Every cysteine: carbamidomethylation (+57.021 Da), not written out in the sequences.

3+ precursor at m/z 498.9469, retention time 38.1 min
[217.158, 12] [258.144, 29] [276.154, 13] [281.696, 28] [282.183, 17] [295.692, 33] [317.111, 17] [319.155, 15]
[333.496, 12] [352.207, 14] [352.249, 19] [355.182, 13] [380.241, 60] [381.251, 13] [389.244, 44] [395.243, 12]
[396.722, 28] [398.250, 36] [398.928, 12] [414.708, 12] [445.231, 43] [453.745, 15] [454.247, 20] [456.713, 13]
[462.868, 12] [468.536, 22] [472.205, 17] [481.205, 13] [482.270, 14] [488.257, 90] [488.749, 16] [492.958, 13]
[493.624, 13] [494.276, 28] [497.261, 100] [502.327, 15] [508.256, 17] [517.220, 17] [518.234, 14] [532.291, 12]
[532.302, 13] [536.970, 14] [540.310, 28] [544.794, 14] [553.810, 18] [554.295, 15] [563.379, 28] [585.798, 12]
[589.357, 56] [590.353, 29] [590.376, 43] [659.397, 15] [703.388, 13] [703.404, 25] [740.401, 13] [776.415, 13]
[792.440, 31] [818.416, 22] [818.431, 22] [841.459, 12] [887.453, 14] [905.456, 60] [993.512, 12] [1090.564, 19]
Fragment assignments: no assignments
Putative peptide: unassigned
Measured neutral mass: 1493.819 Da

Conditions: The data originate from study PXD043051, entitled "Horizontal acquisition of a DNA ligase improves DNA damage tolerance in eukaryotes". The sample is from Adineta vaga. Experimental condition: material: whole animal soluble protein extract. The digestion used trypsin. Measured on timsTOF Pro.